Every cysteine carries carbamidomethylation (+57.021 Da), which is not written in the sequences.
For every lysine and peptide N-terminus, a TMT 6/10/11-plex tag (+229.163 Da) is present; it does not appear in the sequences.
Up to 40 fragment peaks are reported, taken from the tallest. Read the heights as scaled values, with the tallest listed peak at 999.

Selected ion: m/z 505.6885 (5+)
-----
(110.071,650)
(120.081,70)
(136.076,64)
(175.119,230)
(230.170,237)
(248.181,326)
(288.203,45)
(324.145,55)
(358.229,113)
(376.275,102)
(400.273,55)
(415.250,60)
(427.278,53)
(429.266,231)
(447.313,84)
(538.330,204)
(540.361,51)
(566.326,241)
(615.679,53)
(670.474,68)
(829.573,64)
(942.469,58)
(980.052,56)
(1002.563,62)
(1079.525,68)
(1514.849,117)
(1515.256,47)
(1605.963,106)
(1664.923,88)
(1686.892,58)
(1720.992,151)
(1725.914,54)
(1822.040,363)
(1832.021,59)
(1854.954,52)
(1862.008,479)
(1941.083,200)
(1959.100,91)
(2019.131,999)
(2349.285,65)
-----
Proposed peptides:
1. QAHHTDKFSSQELILRR (confident, 99%)
Elemental formula: C105[13C]8H184N32[15N]2O31
Monoisotopic mass: 2523.4076 Da
Precursor mass error: -0.6 ppm
From protein: Protein-glutamine gamma-glutamyltransferase E (TGM3, Q08188)
Position in protein: 18-34
Taxon: Homo sapiens
Residues whose order the peaks leave open: K7-Q11, L13-R16
What each peak is: 110.07 -> H immonium, 120.08 -> F immonium, 175.12 -> y1, 230.17 -> tag ion, 358.23 -> b1, 427.28 -> y3-NH3, 429.27 -> b2, 538.33 -> a3, 540.36 -> y4-NH3, 566.33 -> b3, 670.47 -> y5, 980.05 -> y14 2+, 1605.96 -> y11, 1720.99 -> y12, 1725.91 -> b11, 1822.04 -> y13, 1854.95 -> b12, 1941.08 -> y14-H2O, 1959.10 -> y14

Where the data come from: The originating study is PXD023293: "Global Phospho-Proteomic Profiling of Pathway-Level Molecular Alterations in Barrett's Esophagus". The analysed material came from Homo sapiens. Conditions of this sample: material: esophageal biopsy; multiplexed: Barrett's esophagus, paired adjacent normal and non-Barrett's control biopsies. Digestion enzyme: trypsin. The instrument used was Q Exactive HF-X. The software merged each recognised isotope cluster into one peak at charge 1.